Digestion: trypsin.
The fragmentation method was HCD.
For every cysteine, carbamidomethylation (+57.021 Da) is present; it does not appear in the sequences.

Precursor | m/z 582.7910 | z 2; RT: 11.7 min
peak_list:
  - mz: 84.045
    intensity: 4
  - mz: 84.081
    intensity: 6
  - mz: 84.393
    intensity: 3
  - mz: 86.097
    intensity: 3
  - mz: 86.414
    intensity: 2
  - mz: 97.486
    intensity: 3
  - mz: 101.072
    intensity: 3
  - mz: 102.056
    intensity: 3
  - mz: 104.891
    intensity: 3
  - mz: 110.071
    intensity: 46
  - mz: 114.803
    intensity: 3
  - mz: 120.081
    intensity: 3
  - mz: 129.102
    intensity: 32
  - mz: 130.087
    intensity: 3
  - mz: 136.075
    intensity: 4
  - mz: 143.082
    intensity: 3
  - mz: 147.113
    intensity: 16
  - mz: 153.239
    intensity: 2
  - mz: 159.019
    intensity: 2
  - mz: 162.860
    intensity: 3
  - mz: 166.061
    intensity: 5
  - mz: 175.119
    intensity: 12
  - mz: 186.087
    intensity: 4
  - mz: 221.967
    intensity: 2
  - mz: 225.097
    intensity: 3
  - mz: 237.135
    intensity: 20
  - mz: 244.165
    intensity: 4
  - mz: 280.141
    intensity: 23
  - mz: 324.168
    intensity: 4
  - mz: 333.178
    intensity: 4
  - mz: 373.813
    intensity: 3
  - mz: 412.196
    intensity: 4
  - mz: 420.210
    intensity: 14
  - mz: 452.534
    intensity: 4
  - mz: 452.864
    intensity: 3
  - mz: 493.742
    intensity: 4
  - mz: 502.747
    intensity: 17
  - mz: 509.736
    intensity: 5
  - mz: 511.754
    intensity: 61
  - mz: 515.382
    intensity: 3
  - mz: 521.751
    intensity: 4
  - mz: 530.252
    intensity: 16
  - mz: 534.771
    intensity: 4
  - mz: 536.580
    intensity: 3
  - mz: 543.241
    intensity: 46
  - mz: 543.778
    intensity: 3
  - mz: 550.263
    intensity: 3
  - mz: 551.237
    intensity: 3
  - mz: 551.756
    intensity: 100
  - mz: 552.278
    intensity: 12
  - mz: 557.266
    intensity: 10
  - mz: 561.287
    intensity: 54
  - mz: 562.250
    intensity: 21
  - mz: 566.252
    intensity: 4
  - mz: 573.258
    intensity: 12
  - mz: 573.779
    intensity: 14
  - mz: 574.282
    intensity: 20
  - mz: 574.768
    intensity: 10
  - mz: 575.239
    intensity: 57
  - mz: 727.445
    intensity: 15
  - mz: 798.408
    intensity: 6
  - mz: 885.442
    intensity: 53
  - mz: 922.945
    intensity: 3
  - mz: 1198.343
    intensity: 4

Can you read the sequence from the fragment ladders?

The precursor's neutral mass is 1163.567 Da, given m/z 582.7910 and charge 2+.

y-ion ladder, read starting at the C-terminus, from H2O plus a proton (19.018):
y1 147.113: +128.095 = K
y? 333.178: +186.065 = possibly W, or A + D, or E + G
y? 420.210: +87.032 = S
y? 557.266: +137.056 = H
y? 798.408: +241.142 = possibly L/I + Q
y? 885.442: +87.034 = S
Gap from the last y ion to MH+: 279.13 = a gap of unknown composition

b series, reading in from the N-terminus, initial value a proton (1.007):
b? 143.082: +142.075 = a gap consistent with A + A
b? 280.141: +137.059 = H

Sequence with mass gaps: <142.075>HS<241.142>HS<186.065>K.

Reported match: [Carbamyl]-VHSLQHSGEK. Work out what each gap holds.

142.075 = [Carbamyl]-V (calculated 142.074)
241.142 = LQ (calculated 241.143)
186.065 = GE (calculated 186.064)
Peptide mass: 1163.568 Da (calculated).

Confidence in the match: 99%
Interpreted peaks: 84.05 (immonium E-H2O) | 84.08 (immonium K-NH3) | 86.10 (immonium L/I) | 101.07 (immonium Q) | 102.06 (immonium E) | 110.07 (immonium H) | 129.10 (y1-H2O) | 130.09 (y1-NH3) | 143.08 (b1) | 147.11 (y1) | 280.14 (b2) | 333.18 (y3) | 420.21 (y4) | 502.75 (y9-H2O++) | 509.74 (b9++) | 511.75 (y9++) | 557.27 (y5) | 573.78 (parent-H2O++) | 574.28 (parent-NH3++) | 798.41 (y7) | 885.44 (y8)